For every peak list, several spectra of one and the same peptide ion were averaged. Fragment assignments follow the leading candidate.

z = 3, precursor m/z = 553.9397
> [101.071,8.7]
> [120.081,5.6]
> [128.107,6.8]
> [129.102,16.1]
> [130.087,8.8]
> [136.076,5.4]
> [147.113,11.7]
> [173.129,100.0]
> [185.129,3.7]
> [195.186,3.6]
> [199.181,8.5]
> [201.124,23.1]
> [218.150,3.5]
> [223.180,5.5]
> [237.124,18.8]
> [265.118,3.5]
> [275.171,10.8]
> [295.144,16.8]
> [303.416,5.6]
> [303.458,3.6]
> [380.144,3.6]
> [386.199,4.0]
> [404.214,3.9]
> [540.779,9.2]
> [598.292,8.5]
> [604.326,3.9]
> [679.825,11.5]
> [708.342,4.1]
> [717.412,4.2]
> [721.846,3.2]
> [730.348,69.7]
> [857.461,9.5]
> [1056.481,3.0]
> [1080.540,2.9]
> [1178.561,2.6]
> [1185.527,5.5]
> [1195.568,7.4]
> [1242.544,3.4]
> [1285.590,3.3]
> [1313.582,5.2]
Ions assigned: 120.081 (immonium F) | 129.102 (y1-18) | 130.087 (y1-17) | 136.076 (immonium Y) | 147.113 (y1) | 173.129 (a2) | 201.124 (b2) | 218.150 (y2) | 237.124 (internal-TY-28) | 265.118 (internal-TY) | 275.171 (y3) | 380.144 (internal-TYD) | 386.199 (y4-18) | 404.214 (y4) | 540.779 (y9^2) | 598.292 (y10^2) | 679.825 (y11^2) | 730.348 (y12^2) | 1178.561 (y10-17) | 1195.568 (y10)
Matches:
* TVTYDFERLMEGAK - 99%
Calculated mass: 1658.7974 Da
Bond coverage: 8 of 13

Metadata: The sample analysed here came from Escherichia coli. Fragmentation: HCD.